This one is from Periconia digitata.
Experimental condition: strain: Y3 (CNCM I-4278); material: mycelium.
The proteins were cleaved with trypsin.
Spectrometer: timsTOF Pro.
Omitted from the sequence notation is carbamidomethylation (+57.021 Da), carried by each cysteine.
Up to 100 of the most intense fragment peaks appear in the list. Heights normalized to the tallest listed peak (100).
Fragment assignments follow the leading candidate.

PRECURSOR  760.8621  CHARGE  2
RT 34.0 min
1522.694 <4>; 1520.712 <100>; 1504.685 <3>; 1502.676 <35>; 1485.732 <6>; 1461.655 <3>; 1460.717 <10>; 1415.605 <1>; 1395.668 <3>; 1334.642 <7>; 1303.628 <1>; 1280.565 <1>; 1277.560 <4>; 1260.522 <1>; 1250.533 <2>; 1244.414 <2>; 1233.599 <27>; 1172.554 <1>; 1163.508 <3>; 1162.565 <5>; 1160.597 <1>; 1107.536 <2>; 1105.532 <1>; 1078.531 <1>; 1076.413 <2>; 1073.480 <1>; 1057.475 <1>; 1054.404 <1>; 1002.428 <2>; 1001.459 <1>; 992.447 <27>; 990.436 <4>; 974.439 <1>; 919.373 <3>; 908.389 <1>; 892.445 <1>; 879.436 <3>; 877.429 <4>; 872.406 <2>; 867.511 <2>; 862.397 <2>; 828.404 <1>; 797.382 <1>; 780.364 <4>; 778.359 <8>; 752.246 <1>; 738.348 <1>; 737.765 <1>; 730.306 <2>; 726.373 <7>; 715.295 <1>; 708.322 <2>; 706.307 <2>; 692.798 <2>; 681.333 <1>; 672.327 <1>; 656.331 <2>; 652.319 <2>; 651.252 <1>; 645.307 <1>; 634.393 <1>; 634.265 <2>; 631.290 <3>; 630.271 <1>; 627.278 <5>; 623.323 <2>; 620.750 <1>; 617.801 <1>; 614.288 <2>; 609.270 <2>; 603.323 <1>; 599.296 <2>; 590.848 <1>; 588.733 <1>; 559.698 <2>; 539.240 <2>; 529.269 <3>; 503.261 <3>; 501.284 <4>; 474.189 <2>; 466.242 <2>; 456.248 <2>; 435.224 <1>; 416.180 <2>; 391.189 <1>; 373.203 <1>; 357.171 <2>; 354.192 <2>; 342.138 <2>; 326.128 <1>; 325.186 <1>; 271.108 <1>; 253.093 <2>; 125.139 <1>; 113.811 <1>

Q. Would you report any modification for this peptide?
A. No modifications to list.

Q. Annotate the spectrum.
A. y3+ = 373.203, b5+ = 529.269, y5+ = 631.290, y6+ = 778.359, y7+ = 877.429, y8-H2O+ = 974.439, y8+ = 992.447, b9-H2O+ = 1001.459, y9+ = 1105.532, y10+ = 1162.565, y11+ = 1233.599, b11+ = 1277.560, y12+ = 1334.642, prec+ = 1520.712

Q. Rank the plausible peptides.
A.
1) WTAGLDVFEEEPK: confident

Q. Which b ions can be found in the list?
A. b5 and b11.

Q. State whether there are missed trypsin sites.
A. No, none.